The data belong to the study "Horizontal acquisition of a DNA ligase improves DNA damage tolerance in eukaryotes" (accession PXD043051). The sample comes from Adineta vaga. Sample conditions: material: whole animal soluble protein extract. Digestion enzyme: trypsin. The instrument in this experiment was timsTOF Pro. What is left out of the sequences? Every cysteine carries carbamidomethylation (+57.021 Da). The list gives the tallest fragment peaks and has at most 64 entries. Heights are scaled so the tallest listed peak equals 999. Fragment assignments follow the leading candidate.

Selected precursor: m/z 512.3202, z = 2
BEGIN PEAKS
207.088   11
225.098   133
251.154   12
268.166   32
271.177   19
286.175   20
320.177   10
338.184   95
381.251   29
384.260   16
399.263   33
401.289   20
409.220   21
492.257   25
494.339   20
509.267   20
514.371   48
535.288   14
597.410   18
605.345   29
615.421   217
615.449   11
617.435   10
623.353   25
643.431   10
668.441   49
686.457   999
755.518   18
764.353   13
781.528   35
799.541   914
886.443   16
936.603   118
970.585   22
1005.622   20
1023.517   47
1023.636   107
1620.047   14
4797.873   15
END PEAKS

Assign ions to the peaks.
y3 = 401.289; y4 = 514.371; y5 = 615.421; y6 = 686.457; y7 = 799.541; y8 = 936.603; b2 = 225.098; b3 = 338.184; b4 = 409.220; b6 = 623.353; y2-NH3 = 271.177; y3-NH3 = 384.260; y5-H2O = 597.410; y6-H2O = 668.441; y7-H2O = 781.528; b2-H2O = 207.088; b3-H2O = 320.177; b5-H2O = 492.257; b6-H2O = 605.345; precursor = 1023.636; int. IAT-H2O = 268.166; int. IAT = 286.175; int. IATI = 399.263

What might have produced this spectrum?
SHIATIILR
Estimated probability: 0.99

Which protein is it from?
T-complex protein 1 subunit theta (IZO911_LOCUS16412, A0A818HBW4, Adineta steineri), residues 374 to 382; number of other genes with the same peptide: 2.

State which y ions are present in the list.
y3, y4, y5, y6, y7 and y8.

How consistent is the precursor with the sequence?
With a calculated m/z of 512.3191, the error comes to +2.1 ppm.

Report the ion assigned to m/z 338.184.
For m/z 338.184, the assignment is b3: the first 3 residues (SHI), charge 1+.